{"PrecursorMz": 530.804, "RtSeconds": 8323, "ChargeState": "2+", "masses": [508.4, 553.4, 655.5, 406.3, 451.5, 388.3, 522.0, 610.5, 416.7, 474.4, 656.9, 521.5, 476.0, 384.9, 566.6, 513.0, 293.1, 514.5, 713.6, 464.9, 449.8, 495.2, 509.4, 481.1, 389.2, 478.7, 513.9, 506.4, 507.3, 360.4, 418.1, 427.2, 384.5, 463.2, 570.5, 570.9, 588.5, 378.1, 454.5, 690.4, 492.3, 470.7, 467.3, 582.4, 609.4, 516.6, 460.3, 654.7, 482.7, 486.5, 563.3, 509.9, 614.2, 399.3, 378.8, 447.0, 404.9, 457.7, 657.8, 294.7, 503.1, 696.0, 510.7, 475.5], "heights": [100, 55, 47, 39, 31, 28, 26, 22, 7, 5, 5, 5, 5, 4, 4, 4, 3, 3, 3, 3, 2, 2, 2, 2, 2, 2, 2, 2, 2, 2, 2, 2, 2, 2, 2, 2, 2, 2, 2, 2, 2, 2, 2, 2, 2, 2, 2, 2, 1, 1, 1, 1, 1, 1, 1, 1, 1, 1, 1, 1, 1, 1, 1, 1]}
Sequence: (tmtpro)-TFGFALT
Confidence in the match: uncertain, 55%
Runners-up: something unlisted (uncertain, 45%)
Matched peaks: b1 at 406.3 | y4 at 451.5 | y5 at 508.4 | y5 isotope at 509.4 | p-H2O^2 at 522.0 | b2 at 553.4 | b3 at 610.5 | y6 at 655.5

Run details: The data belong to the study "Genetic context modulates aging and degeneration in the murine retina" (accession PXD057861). The origin of the sample is Mus musculus. Sample details: material: retina; mixed conditions: nine mouse strains at 4, 12 and 18 months, both sexes, plus pooled carrier channel. Digest: trypsin. The mass spectrometer used was Orbitrap Eclipse, with CID as the fragmentation method. Fragment m/z values are accurate only to about 0.5.